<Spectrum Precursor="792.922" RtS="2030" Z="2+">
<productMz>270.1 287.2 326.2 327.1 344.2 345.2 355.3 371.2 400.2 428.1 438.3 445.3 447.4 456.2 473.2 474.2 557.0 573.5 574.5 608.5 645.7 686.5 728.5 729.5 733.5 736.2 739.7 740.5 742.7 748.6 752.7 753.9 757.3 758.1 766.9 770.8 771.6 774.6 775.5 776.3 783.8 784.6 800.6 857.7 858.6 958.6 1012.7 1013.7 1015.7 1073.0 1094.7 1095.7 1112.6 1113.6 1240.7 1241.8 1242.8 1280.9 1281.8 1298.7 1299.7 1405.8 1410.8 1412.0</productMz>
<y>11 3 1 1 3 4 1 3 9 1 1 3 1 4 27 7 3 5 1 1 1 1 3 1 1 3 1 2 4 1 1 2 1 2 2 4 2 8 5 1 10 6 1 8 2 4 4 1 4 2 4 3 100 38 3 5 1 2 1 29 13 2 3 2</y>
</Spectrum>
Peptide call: TK[Carbamidomethyl]GEPGTGNIVEAVR, 45%; or [Carbamidomethyl]-TKGEPGTGNIVEAVR, 25%
The doubt is over which residue is modified.
Observed mass: 1583.829 Da
Peak assignments, assuming the first: y(3) = 345.2; y(5) = 573.5; y(8) = 857.7; y(9) = 958.6; y(10) = 1015.7; y(11) = 1112.6; y(11) 2+ = 557.0; y(12) = 1241.8; y(13) = 1298.7; y(14) 2+ = 742.7; b(2) = 287.2; b(3) = 344.2; b(4) = 473.2; b(7) = 728.5; b(10) = 1012.7; b(12) = 1240.7; b(14) = 1410.8; y(13)-H2O = 1280.9; b(2)-NH3 = 270.1; a(4) = 445.3; prec-H2O 2+ = 783.8; y(5) 13C = 574.5; b(7) 13C = 729.5; y(8) 13C = 858.6; b(10) 13C = 1013.7; y(11) 13C = 1113.6; y(12) 13C = 1242.8; y(13) 13C = 1299.7; b(14) 13C = 1412.0

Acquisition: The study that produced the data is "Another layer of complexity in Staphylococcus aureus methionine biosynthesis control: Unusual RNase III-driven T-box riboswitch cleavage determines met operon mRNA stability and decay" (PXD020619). The sample was taken from Staphylococcus aureus subsp. aureus str. Newman. Protein digestion was performed with trypsin. Precursors were fragmented using CID. Fragment m/z values are accurate only to about 0.5.